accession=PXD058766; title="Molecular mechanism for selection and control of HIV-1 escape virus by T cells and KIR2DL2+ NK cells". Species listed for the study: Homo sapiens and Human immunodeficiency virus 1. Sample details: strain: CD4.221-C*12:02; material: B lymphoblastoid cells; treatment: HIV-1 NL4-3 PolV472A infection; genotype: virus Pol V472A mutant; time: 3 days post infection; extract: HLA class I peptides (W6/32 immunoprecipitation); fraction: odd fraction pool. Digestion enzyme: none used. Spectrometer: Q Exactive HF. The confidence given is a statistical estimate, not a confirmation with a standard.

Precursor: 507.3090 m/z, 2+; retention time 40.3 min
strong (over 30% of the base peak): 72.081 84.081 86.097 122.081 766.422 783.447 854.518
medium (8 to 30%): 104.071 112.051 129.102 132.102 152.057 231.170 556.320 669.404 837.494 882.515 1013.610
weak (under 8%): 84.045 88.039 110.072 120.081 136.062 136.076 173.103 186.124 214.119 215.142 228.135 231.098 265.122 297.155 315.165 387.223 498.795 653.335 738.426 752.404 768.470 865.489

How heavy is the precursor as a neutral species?
Using (m/z − 1.00728) × 2, the mass is 1012.603 Da.

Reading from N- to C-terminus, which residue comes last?
Leucine or isoleucine, symbol L/I.

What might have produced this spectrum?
{"KVRGDINVL": "confident, 98%"}

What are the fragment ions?
72.081 is imm(V); 783.447 is b7; 86.097 is imm(L/I); 766.422 is b7-NH3; 854.518 is a8; 84.081 is imm(K-NH3); 882.515 is b8; 132.102 is y1; 231.170 is y2; 1013.610 is prec; 556.320 is b5; 669.404 is b6; 186.124 is internal NV-CO; 865.489 is b8-NH3; 214.119 is internal NV; 228.135 is internal IN; 88.039 is imm(D); 498.795 is prec-NH3^2